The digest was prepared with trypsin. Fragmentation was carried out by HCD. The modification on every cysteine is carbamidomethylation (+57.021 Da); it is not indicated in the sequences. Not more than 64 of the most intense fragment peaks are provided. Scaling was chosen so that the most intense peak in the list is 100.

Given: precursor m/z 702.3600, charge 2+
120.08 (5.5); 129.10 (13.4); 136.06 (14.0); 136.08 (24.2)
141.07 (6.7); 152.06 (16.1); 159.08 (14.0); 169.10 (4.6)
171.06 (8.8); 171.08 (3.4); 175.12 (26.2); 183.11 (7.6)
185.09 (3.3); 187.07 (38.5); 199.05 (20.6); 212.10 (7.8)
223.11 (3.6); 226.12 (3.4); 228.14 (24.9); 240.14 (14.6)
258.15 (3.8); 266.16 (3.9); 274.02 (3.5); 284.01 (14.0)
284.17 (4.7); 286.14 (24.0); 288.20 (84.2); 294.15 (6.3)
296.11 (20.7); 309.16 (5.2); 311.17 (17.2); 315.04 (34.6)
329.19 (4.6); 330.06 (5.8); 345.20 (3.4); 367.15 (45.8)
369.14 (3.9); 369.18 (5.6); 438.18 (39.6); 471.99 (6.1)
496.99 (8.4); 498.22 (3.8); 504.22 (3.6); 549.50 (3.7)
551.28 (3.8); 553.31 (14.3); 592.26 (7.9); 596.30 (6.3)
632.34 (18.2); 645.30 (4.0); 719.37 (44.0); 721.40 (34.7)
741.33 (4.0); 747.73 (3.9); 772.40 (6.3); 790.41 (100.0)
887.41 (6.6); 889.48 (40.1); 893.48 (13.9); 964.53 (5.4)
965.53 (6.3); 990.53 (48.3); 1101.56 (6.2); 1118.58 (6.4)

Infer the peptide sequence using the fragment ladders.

The neutral mass calculated from the precursor m/z 702.3600 and charge 2+ is 1402.705 Da.

y series, reading in from the C-terminus, initial value water plus a proton (19.018):
y1 175.12: +156.10 = R
y2 288.20: +113.08 = L/I
y? 632.34: +344.14 = an open gap
y? 719.37: +87.03 = S
y? 790.41: +71.04 = A
y? 889.48: +99.07 = V
y? 990.53: +101.05 = T
y? 1118.58: +128.05 = Q
Remainder from the last y ion to MH+: 285.13 = a gap consistent with E + R, or V + W

b series, read from the N-terminus, beginning at a proton (1.007):
b? 187.07: +186.06 = a gap consistent with W, or A + D, or E + G
b? 286.14: +99.07 = V
b? 772.40: +486.26 = an open gap

Together the steps give [186.06 Da]VQTVAS[344.14 Da]LR, with each open stretch written as its mass. L is written for L/I.

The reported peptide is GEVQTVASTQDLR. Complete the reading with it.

186.06 = GE (calculated 186.064)
344.14 = TQD (calculated 344.133)
Calculated mass 1402.705 Da; observed 1402.705 Da.

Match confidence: 0.99
Fragment annotation:
ion	m/z
y7	790.41
y2	288.20
y9	990.53
y6	719.37
y8	889.48
b2	187.07
y1	175.12
internal VQ	228.14
b3	286.14
y5	632.34
a2	159.08
y10	1118.58
b6-18	596.30
b8	772.40
y10-17	1101.56
b5-17	498.22
a3	258.15
y10-17^2	551.28